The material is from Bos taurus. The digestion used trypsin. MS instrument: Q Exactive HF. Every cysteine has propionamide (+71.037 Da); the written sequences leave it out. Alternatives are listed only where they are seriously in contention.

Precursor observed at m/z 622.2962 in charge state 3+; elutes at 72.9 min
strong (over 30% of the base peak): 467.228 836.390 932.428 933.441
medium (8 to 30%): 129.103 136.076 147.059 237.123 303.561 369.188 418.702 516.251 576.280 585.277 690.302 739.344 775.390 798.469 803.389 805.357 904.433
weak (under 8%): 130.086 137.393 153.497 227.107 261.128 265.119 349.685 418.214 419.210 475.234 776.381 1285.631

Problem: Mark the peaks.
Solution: 418.214: y3 +PCK | 475.234: y4 +G | 576.280: y5 +T | 739.344: y6 +Y | 836.390: y7 +P | 418.702: y7^2+ | 933.441: y8 +P | 467.228: y8^2+ | 369.188: b3 +RPD | 516.251: b4 +F | 690.302: b5 +C | 803.389: b6 +L | 932.428: b7 +E | 129.103: y1-H2O | 130.086: y1-NH3 | 775.390: a6 | 904.433: a7 | 237.123: internal YT-CO | 265.119: internal YT | 136.076: Imm-Y

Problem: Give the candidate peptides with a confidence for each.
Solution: RPDFCLEPPYTGPCK
Certainty: near certain